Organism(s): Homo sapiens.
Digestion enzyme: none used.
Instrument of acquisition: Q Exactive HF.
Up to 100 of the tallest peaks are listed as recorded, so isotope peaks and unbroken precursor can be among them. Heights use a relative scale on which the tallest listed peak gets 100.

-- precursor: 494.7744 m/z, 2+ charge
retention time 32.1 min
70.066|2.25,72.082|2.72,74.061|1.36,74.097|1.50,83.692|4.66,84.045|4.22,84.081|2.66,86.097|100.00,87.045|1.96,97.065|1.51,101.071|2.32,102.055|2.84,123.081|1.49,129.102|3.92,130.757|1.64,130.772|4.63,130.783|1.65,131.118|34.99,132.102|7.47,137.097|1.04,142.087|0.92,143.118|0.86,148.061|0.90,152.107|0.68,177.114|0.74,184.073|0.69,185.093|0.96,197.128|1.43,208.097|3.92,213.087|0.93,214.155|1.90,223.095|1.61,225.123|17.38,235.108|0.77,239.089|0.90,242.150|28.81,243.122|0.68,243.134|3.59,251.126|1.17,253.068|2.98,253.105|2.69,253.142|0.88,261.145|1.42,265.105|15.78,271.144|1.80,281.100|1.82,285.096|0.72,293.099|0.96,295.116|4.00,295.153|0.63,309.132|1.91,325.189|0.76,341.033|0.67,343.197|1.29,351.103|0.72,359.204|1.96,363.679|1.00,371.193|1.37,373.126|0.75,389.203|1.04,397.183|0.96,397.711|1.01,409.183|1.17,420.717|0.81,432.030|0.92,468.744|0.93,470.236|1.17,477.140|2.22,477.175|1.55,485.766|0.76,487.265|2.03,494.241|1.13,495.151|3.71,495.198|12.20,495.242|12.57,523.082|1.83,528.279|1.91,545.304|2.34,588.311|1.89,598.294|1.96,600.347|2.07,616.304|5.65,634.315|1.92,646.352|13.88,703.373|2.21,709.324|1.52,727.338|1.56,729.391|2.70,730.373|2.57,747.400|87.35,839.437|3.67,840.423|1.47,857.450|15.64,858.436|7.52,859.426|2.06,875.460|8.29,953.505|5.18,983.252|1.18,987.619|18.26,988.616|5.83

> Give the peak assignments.
132.102 y(1) +L; 261.145 y(2) +E; 389.203 y(3) +Q; 545.304 y(4) +R; 646.352 y(5) +T; 747.400 y(6) +T; 875.460 y(7) +Q; 242.150 b(2) +LQ; 343.197 b(3) +T; 600.347 b(5) +TR; 857.450 b(7) +QE; 243.134 y(2)-H2O; 371.193 y(3)-H2O; 528.279 y(4)-NH3; 729.391 y(6)-H2O; 730.373 y(6)-NH3; 858.436 y(7)-NH3; 225.123 b(2)-NH3; 325.189 b(3)-H2O; 839.437 b(7)-H2O; 840.423 b(7)-NH3; 420.717 b(7)-NH3++; 214.155 a(2); 485.766 precursor-H2O++; 359.204 int TTR; 487.265 int QTTR; 74.061 imm T; 84.045 imm E-H2O; 86.097 imm L/I; 101.071 imm Q; 102.055 imm E

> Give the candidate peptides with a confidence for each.
- LQTTRQEL (almost certain, 99%)

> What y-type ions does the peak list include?
y1, y2, y3, y4, y5, y6 and y7.

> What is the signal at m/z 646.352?
The peak at m/z 646.352 belongs to y(5), i.e. the last 5 residues (TRQEL), charge 1+.